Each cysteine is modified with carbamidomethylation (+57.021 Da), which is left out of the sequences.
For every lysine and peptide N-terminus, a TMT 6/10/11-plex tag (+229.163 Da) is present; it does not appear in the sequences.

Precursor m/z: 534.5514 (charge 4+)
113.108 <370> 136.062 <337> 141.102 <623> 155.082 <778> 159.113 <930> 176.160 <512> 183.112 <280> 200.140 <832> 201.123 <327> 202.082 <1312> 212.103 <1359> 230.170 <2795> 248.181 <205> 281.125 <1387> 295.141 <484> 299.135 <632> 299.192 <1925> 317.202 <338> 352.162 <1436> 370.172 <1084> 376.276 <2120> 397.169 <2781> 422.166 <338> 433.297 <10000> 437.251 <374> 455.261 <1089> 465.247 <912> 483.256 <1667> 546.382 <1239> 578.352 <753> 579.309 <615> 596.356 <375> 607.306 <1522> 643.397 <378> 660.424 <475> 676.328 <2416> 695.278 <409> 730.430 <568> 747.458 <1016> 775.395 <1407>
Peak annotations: 155.082 is int. PG, 183.112 is int. IS-H2O, 201.123 is int. IS, 202.082 is int. SN, 212.103 is int. PGG, 230.170 is intact tag, 299.135 is int. PGGS, 370.172 is int. PGGSA, 376.276 is y1, 397.169 is b1, 433.297 is y2, 483.256 is int. PGGSAL, 546.382 is y3, 579.309 is a3, 596.356 is b4-H3PO4, 607.306 is b3, 643.397 is y4-NH3, 660.424 is y4, 676.328 is b4-H2O, 730.430 is y5-NH3, 747.458 is y5, 775.395 is b5-H2O
Candidate sequences:
* S[Phospho]PISVPGGSALISNLGK	98%
Elemental formula: C86[13C]8H162N21[15N]2O30P | Calculated monoisotopic mass: 2134.1805 Da | Explained intensity: 73% | Backbone bonds with an ion: 7 of 16 | Protein match: Host cell factor 1 (HCFC1, P51610) | Location: 666-682 | Species: Homo sapiens | Precursor neutral mass: 2134.176 Da

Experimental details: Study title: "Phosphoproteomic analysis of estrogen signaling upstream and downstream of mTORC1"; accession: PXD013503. The sample was taken from Homo sapiens. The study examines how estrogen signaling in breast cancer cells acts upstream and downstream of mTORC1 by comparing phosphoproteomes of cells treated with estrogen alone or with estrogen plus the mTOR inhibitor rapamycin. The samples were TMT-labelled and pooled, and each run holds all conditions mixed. Conditions of this sample: strain: MCF-7; material: cells; mixed conditions: estrogen; estrogen plus rapamycin. Data acquired on Q Exactive.